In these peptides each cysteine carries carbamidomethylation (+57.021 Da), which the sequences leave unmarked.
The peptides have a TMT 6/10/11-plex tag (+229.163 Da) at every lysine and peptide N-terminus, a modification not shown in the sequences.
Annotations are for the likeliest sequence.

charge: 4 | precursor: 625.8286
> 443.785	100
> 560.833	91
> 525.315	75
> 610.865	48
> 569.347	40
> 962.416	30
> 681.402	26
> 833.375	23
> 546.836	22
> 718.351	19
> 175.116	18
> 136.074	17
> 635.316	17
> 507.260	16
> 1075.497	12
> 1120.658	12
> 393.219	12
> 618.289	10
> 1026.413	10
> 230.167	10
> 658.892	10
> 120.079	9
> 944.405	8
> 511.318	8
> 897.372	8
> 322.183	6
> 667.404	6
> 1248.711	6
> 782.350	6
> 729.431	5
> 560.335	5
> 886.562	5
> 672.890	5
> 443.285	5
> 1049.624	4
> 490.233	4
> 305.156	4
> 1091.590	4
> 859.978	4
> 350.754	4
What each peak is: F immonium (120.079); Y immonium (136.074); y1 (175.116); tag ion (230.167); y2-NH3 (305.156); y2 (322.183); b2++ (350.754); y3 (393.219); b4++ (443.785); y4-NH3 (490.233); y4 (507.260); b5++ (525.315); b6++ (560.833); y5-NH3 (618.289); y5 (635.316); b8-NH3++ (672.890); b8++ (681.402); y6-CH4SO (718.351); b9-NH3++ (729.431); y6 (782.350); y7-CH4SO (833.375); b11++ (859.978); b4 (886.562); y7 (897.372); y8-CH4SO (962.416); y8 (1026.413); b5 (1049.624); y9-CH4SO (1075.497); b6 (1120.658); b7 (1248.711)
Best match: IKADYAQLLEDM[Oxidation]QNAFR
Estimated confidence: confident, 99%
Mods: oxidation on M12 | Molecular formula: C105[13C]8H180N26[15N]2O33S | Calculated monoisotopic mass: 2499.3197 Da | Precursor mass error: -13.8 ppm | Intensity explained: 79% | Cleavages seen: 14 of 16 | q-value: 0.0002 | Protein match: V-type proton ATPase catalytic subunit A (Atp6v1a, P50516) | Location: 597-613 | Neutral mass: 2499.285 Da | Stretches of unproven order: I1-K2, A3-D4

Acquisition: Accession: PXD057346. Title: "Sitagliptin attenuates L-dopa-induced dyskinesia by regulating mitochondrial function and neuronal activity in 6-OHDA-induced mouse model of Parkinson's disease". The analysed material came from Mus musculus. Experimental condition: run type: fraction series; material: striatum; mixed conditions: vehicle + L-dopa and sitagliptin + L-dopa; fraction: fraction 09. Digestion of the proteins employed trypsin. Instrument: Orbitrap Exploris 240 (fragmentation by HCD).